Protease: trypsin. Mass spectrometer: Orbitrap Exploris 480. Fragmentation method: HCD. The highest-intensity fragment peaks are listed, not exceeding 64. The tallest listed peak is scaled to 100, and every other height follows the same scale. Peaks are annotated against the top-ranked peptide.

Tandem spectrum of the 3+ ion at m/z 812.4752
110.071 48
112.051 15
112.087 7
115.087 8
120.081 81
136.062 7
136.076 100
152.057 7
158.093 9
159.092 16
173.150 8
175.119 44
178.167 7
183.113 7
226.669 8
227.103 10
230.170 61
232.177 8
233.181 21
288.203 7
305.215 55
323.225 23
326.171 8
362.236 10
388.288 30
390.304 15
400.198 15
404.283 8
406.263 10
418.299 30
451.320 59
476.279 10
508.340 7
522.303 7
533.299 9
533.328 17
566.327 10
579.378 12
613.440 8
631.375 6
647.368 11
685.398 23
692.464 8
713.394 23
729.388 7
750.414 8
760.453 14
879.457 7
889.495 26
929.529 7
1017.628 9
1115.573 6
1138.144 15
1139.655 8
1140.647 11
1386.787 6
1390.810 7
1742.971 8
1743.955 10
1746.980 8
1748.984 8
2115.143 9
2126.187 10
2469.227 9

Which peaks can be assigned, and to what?
451.320 is y1 +K[+304.2071], 579.378 is y2 +Q, 692.464 is y3 +I, 1017.628 is y6 +PEV, 418.299 is b1 +[+304.2071]-L, 533.328 is b2 +D, 647.368 is b4 +GG, 760.453 is b5 +I, 889.495 is b6 +E, 1743.955 is b13, 390.304 is a1, 326.171 is PEV internal, 112.087 is imm R-NH3, 136.076 is imm Y, 305.215 is whole tag

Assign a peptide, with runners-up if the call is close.
* [+304.2071]-LDGGIEPYRLPEVIQK[+304.2071] - 99%

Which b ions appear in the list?
b1, b2, b4, b5, b6 and b13.